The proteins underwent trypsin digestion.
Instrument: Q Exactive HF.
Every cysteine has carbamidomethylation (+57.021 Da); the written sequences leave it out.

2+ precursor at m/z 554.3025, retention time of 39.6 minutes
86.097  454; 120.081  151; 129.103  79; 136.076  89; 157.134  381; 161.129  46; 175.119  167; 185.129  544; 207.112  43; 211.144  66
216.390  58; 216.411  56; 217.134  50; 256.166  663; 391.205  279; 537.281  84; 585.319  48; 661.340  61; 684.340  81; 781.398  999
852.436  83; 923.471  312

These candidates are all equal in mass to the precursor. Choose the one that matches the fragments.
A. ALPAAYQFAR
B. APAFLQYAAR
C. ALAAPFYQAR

C - ALAAPFYQAR. Counting the matched b and y ions gives 4 for A, 1 for B and 9 for C.

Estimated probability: 99%
Identified fragments: 781.398: y6 | 256.166: b3 | 185.129: b2 | 86.097: imm(L/I) | 157.134: a2 | 923.471: y8 | 391.205: y6^2+ | 175.119: y1 | 120.081: imm(F) | 136.076: imm(Y) | 537.281: y4 | 852.436: y7 | 684.340: y5